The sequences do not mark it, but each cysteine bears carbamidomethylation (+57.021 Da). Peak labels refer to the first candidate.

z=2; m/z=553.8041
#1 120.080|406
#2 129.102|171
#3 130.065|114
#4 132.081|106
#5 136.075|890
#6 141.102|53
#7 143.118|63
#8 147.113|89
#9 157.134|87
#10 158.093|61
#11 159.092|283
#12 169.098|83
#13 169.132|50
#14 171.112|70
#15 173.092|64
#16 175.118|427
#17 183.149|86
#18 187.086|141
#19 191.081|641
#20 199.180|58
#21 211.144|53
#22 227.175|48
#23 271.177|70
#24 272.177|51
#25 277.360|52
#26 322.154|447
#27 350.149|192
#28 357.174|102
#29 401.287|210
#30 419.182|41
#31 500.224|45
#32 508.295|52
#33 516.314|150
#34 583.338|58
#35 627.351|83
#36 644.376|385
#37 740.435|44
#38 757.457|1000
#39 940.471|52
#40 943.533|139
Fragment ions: 175.12 y1, 401.29 y3, 516.31 y4, 644.38 y5, 757.46 y6, 943.53 y7, 350.15 b2, 158.09 y1-NH3, 271.18 y2-NH3, 627.35 y5-NH3, 740.44 y6-NH3, 322.15 a2, 199.18 int. IL-CO, 227.18 int. IL, 357.17 int. LQD, 136.08 imm. Y, 159.09 imm. W
Top candidate: YWLQDILR (confident, 99%)
Molecular formula: C53H79N13O13 | Precursor error: +1.5 ppm | Protein: Beta-hexosaminidase (nagZ, Q1LKN6) | Protein positions: 239-246 | Taxon: Cupriavidus metallidurans

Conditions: Sample from Cupriavidus metallidurans CH34. The sample: medium: Tris-buffered mineral salt medium with sodium gluconate. Digest: trypsin. Instrument = Orbitrap Exploris 480; fragmentation = HCD.